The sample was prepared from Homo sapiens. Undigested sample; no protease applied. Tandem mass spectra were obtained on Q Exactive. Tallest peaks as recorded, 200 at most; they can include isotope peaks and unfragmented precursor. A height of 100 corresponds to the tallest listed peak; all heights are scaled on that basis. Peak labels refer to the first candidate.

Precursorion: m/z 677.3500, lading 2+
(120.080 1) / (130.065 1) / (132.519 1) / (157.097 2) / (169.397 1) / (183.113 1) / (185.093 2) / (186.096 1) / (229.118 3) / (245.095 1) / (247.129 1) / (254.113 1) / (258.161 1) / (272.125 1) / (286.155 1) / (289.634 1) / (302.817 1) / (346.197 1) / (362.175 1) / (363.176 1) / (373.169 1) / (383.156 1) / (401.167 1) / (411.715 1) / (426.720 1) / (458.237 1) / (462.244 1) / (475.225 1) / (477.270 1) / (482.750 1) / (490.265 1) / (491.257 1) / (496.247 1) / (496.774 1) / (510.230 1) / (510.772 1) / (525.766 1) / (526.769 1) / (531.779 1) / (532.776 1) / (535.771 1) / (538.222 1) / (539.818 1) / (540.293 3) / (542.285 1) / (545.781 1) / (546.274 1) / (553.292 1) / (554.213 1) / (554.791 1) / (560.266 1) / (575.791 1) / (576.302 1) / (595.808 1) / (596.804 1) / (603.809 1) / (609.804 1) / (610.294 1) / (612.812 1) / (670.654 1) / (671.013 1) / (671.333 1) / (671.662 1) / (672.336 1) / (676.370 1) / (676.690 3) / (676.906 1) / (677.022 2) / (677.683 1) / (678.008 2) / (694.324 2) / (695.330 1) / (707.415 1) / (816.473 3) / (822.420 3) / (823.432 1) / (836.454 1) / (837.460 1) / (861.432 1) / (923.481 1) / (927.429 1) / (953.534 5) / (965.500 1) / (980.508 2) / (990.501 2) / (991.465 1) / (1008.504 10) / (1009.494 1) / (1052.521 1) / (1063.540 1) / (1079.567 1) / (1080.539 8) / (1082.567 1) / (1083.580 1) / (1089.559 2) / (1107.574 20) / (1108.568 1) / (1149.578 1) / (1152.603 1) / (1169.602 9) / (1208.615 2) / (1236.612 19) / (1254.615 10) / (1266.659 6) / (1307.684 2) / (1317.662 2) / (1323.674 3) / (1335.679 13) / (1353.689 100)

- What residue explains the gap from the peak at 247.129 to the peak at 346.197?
  The spacing of 99.068 matches valine (V), whose residue mass is 99.068.

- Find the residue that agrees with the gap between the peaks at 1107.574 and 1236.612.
  The separation is 129.038, consistent with glutamate (E) at residue mass 129.043.

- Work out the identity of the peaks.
    247.129 y2
  346.197 y3
  816.473 y6
  953.534 y7
  477.270 y7(2+)
  1082.567 y8
  1169.602 y9
  1266.659 y10
  185.093 b2
  272.125 b3
  401.167 b4
  538.222 b5
  694.324 b6
  822.420 b7
  411.715 b7(2+)
  1008.504 b8
  1107.574 b9
  1236.612 b10
  229.118 y2-18
  576.302 y9-18(2+)
  254.113 b3-18
  383.156 b4-18
  990.501 b8-18
  991.465 b8-17
  496.247 b8-17(2+)
  1089.559 b9-18
  545.781 b9-17(2+)
  609.804 b10-18(2+)
  610.294 b10-17(2+)
  157.097 a2
  373.169 a4
  510.230 a5
  980.508 a8
  1208.615 a10
  1353.689 p
  186.096 b2+i
  695.330 b6+i
  1083.580 y8+i
  1108.568 b9+i

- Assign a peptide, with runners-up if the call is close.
  * SPSEHRKWVEV, probability 0.99

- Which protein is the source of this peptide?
  EF-hand calcium-binding domain-containing protein 11 (EFCAB11, Q9BUY7), residues 16 to 26.

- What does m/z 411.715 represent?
  m/z 411.715 is identified as b7(2+), representing the first 7 residues (SPSEHRK), charge 2+.